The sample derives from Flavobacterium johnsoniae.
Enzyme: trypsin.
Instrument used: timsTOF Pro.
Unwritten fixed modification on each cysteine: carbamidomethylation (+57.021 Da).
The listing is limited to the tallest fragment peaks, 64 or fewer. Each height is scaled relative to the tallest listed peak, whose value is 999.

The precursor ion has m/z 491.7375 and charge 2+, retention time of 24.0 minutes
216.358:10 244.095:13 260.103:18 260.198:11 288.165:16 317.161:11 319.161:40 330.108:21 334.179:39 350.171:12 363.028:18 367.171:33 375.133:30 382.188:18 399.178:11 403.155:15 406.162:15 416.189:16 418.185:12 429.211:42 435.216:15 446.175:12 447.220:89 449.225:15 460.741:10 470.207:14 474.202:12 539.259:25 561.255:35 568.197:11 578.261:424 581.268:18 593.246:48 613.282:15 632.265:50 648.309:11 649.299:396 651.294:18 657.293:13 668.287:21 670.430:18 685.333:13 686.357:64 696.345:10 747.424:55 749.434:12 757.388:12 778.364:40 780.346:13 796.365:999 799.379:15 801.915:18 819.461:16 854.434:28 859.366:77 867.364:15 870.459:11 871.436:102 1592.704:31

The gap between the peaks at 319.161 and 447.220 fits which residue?
Measured gap 128.059 versus residue mass 128.059: a match to glutamine (Q).

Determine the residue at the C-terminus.
Lysine (K)

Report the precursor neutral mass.
Neutral mass = 2 × (m/z − 1.00728) = 981.460 Da.

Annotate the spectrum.
319.16 y3 +DGK, 447.22 y4 +Q, 578.26 y5 +M, 649.30 y6 +A, 796.37 y7 +F, 334.18 b3 +SVF, 429.21 y4-H2O, 632.27 y6-NH3, 778.36 y7-H2O, 244.10 internal-QD, 375.13 internal-MQD, 449.23 internal-VFAM

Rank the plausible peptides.
SVFAMQDGK
Estimated probability: 99%
Also possible: none in contention

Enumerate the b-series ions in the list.
b3.

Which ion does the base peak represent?
For m/z 796.365, the assignment is y7: the last 7 residues (FAMQDGK), charge 1+.